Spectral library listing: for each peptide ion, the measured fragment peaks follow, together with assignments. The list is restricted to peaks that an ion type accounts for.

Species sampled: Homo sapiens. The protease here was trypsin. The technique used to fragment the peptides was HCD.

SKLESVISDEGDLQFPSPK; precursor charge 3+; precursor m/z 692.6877
102.056[280] = imm. E
120.081[757] = imm. F
129.103[707] = y1-H2O
130.087[220] = y1-NH3
147.113[472] = y1
216.135[209] = b2
244.166[682] = y2
331.198[238] = y3
343.188[173] = y6-H2O^2+
410.241[301] = y4-H2O
428.251[999] = y4
458.262[211] = b4
575.320[885] = y5
626.352[206] = b6-H2O
644.362[648] = b6
686.351[296] = y6-NH3
703.378[528] = y6
757.448[272] = b7
816.463[370] = y7
931.493[193] = y8
959.507[239] = b9
988.512[676] = y9
1117.554[200] = y10
1260.595[344] = b12
1319.610[181] = y12
Reliability: near certain

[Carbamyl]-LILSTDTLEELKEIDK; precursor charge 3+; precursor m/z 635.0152
102.056[90] = imm. E
129.103[999] = a1
130.087[173] = y1-NH3
147.113[276] = y1
157.098[682] = b1
171.077[72] = int. ST-H2O
173.129[97] = int. LS-CO
187.145[74] = int. TL-CO
189.088[104] = int. ST
199.181[454] = int. IL-CO
201.124[129] = int. LS
215.140[109] = int. TL
217.082[79] = int. TD
227.176[240] = int. IL
242.187[81] = a2
244.130[59] = y2-H2O
262.141[215] = y2
270.182[449] = b2
318.130[62] = int. TDT
375.225[89] = y3
405.162[97] = int. STDT
486.258[59] = y4-H2O
504.266[98] = y4
609.339[83] = y10^2+
632.362[124] = y5
666.851[98] = y11^2+
708.369[89] = y12-H2O^2+
717.374[171] = y12^2+
745.447[97] = y6
760.890[321] = y13^2+
817.433[210] = y14^2+
874.490[177] = y7
1003.532[295] = y8
1116.616[125] = y9
1217.666[94] = y10
1332.692[71] = y11
Reliability: near certain

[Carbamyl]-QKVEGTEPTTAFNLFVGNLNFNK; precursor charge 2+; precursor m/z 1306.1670
129.102[587] = y1-H2O
144.076[105] = a1
147.113[118] = y1
172.072[607] = b1
228.134[122] = int. NL
244.129[105] = y2-NH3
261.155[343] = y2
262.118[127] = int. FN
283.140[392] = b2-NH3
300.166[245] = b2
339.202[177] = int. KVE-H2O
357.214[144] = int. KVE
371.192[129] = int. PTTA
381.223[265] = b3-H2O
391.196[106] = y3-NH3
399.235[600] = b3
408.224[309] = y3
505.240[174] = y4-NH3
511.248[199] = b4-NH3
522.267[433] = y4
528.277[375] = b4
635.350[175] = y5
749.396[277] = y6
789.387[170] = y7-NH3
806.415[999] = y7
815.384[112] = b7
905.482[669] = y8
1035.525[148] = y9-NH3
1052.550[480] = y9
1165.638[178] = y10
1279.676[159] = y11
1426.751[305] = y12
1497.783[146] = y13
1779.916[276] = y16-NH3
1796.937[707] = y16
Reliability: near certain

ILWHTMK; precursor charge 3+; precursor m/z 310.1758
104.054[47] = imm. M
110.072[868] = imm. H
129.103[763] = y1-H2O
130.087[518] = y1-NH3
147.114[784] = y1
159.093[785] = imm. W
199.181[310] = a2
221.104[46] = int. HT-H2O
239.116[515] = int. HT
258.635[179] = y4^2+
272.177[421] = int. LW-CO
278.155[199] = y2
300.173[73] = int. LW
324.147[490] = int. WH
342.669[98] = y5-H2O^2+
343.161[336] = y5-NH3^2+
351.675[265] = y5^2+
370.156[121] = int. HTM
379.203[469] = y3
408.219[227] = y6^2+
425.196[233] = int. WHT
437.231[114] = int. LWH
498.252[427] = y4-H2O
516.263[999] = y4
556.236[56] = int. WHTM
684.334[115] = y5-H2O
702.343[571] = y5
Reliability: near certain